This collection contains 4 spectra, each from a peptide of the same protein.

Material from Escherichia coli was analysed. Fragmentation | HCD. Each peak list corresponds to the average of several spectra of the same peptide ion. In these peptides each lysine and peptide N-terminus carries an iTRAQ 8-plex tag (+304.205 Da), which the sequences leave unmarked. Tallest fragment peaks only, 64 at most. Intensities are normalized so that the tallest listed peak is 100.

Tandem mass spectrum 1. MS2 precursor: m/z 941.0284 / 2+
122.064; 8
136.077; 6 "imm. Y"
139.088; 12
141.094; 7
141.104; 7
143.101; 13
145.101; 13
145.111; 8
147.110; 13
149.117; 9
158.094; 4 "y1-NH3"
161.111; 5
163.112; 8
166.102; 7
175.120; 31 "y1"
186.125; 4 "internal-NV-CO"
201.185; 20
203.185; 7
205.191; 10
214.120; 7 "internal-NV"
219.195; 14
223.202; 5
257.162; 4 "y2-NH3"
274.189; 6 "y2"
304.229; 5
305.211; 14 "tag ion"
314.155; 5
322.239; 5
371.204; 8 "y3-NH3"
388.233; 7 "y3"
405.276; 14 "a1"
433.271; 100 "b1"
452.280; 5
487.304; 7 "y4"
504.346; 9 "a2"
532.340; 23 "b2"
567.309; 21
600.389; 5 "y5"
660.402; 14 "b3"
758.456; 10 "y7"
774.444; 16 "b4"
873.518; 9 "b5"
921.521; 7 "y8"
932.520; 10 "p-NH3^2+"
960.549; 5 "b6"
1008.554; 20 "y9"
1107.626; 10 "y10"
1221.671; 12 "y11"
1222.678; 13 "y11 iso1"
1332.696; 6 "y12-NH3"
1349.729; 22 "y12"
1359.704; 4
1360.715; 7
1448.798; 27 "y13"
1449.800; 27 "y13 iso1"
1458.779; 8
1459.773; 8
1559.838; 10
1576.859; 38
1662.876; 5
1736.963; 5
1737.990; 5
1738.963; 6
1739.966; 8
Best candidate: QVQNVSYGTIVNVR (secure)

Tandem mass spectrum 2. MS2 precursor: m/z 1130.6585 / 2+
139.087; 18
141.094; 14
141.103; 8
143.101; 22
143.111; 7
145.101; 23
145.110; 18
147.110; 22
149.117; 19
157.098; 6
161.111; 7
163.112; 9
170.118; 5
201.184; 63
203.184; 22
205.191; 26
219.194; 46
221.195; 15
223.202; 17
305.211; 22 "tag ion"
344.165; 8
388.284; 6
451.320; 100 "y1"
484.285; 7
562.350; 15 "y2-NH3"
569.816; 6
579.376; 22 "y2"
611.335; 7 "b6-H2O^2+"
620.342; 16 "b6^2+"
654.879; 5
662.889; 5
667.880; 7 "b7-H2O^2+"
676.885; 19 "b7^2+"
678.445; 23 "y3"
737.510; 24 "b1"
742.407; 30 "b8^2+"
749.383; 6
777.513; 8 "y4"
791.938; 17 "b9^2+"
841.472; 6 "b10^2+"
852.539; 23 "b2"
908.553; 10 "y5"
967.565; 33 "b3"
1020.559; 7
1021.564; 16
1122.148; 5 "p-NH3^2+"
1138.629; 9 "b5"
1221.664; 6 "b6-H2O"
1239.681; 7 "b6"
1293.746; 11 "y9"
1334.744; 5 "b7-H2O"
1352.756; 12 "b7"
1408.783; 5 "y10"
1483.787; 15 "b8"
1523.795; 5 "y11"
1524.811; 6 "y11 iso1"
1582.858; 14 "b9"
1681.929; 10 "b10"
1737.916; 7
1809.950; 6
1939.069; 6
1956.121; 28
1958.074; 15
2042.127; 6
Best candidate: KDDGNTIMVVQK (secure)

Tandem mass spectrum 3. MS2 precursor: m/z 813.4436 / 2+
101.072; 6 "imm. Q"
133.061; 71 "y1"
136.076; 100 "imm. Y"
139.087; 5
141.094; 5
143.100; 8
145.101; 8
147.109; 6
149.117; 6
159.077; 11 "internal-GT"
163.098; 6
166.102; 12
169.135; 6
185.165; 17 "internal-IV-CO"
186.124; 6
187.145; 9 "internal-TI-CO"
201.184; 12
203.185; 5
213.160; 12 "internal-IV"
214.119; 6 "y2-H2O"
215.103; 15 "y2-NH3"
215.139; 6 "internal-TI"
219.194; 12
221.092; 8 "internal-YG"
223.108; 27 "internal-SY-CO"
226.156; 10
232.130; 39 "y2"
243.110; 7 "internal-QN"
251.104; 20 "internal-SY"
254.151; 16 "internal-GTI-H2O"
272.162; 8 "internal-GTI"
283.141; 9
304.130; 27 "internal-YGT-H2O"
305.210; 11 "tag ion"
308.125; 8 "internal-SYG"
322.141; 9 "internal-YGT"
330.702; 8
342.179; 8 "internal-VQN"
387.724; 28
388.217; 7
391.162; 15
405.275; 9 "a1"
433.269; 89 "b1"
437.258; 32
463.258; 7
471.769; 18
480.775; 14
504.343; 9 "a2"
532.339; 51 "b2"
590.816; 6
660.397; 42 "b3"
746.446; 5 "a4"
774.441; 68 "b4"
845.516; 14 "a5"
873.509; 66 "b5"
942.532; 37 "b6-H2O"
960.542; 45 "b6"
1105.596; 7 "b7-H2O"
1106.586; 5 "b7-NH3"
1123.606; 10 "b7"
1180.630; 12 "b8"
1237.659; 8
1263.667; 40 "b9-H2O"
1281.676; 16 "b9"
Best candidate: QVQNVSYGTIVN (secure)

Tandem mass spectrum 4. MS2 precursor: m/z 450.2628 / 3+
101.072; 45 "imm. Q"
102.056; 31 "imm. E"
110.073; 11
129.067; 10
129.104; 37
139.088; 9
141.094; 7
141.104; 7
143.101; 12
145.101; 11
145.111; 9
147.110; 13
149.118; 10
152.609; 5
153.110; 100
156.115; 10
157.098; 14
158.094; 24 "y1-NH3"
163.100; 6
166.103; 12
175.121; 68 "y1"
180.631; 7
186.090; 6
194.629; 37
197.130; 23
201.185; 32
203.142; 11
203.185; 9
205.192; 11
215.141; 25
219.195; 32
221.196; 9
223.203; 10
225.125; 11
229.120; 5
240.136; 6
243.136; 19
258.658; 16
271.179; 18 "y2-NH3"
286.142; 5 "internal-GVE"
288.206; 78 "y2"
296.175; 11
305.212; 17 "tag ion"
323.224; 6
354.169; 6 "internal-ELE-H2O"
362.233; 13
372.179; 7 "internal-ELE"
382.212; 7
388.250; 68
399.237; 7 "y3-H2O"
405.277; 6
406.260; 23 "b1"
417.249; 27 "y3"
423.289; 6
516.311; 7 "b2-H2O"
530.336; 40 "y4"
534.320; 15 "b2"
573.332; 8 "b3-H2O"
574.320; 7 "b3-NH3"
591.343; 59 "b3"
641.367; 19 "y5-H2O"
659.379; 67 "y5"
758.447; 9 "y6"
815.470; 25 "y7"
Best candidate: TQGVELEIR (secure)

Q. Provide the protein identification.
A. Outer membrane lipoprotein SlyB (slyB, P0A905).

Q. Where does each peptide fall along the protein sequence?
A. QVQNVSYGTIVN (36-47), QVQNVSYGTIVNVR (36-49), TQGVELEIR (109-117), KDDGNTIMVVQK (118-129).

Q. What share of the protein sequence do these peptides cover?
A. Residues covered: 35; residues in the protein: 155; coverage: 23%.